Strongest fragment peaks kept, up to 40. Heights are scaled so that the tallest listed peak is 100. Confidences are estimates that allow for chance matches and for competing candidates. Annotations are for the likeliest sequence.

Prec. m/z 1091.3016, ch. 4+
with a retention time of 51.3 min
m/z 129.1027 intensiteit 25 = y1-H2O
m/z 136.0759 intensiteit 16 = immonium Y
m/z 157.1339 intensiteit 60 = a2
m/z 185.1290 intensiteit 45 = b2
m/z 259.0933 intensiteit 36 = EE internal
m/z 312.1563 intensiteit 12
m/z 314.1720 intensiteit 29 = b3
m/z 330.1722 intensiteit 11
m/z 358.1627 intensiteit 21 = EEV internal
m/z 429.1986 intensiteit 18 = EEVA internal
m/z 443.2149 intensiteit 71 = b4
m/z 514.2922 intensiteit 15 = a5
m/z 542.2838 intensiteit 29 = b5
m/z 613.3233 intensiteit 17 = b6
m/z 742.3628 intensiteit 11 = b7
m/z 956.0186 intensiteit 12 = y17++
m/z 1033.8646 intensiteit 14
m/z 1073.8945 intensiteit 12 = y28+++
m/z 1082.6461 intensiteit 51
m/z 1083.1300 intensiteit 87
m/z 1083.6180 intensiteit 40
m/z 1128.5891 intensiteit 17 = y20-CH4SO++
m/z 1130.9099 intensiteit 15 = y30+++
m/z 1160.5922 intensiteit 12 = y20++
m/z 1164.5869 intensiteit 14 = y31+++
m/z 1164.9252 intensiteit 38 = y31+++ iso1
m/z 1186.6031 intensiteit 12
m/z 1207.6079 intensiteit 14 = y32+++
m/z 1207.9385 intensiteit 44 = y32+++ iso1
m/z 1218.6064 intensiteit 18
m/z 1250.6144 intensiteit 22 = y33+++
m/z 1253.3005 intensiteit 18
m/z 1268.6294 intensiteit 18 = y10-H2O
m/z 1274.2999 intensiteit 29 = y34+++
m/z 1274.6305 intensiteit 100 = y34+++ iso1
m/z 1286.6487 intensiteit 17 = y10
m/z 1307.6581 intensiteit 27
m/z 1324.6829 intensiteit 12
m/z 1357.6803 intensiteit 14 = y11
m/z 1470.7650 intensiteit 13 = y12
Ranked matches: {"AIEEVAEETGNPEFAKLVDYMDKGAAIIATEM[Oxidation]NPFKLYK": "90%"}
Molecular formula: C196H305N45O63S2
Calculated monoisotopic mass: 4361.1487 Da
Precursor error: +6.5 ppm
Explained intensity: 72%
Bond coverage: 14 of 38
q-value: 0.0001
Protein's organism: Methanococcus maripaludis
Observed mass: 4361.177 Da

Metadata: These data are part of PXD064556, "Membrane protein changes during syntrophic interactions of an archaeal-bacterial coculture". Species in the dataset: Nitratidesulfovibrio vulgaris str. Hildenborough and Methanococcus maripaludis S2. Conditions of this sample: treatment: monoculture; material: whole cells; medium: CCMA medium, anaerobic, 37 °C; time: stationary phase. Proteins were proteolysed with trypsin. Note that the data were acquired on Orbitrap Exploris 480 with HCD fragmentation.